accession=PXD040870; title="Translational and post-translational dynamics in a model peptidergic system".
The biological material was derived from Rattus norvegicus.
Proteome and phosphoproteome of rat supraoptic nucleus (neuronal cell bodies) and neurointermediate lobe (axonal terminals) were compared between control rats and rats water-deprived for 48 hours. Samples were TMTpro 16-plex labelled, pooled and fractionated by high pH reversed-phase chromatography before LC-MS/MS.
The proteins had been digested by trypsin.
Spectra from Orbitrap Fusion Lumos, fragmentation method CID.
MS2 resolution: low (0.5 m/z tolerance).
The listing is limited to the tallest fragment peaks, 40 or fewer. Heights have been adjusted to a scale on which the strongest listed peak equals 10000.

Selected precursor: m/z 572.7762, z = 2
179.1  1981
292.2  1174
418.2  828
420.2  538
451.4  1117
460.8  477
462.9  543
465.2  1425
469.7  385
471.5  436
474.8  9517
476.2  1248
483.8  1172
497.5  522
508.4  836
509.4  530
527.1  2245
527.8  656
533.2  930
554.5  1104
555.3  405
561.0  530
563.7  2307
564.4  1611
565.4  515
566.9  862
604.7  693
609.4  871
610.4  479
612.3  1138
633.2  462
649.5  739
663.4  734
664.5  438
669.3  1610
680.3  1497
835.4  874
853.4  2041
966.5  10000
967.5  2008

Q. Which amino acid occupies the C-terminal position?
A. Cysteine, i.e. C.

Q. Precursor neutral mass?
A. First m/z − 1.00728, then × 2: 1143.538 Da.

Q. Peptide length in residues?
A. Residues: 7.

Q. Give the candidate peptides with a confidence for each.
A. [TMTpro]-C[Carbamidomethyl]FGPSIC[Carbamidomethyl]
How sure: 98%
Could also be: none close

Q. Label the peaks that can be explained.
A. y_1 = 179.1; y_2 = 292.2; b_1 = 465.2; y_4 = 476.2; y_5 = 533.2; prec-H2O++ = 563.7; b_2 = 612.3; b_3 = 669.3; y_6 = 680.3; b_5-H2O = 835.4; b_5 = 853.4; b_6 = 966.5; b_6 M+1 = 967.5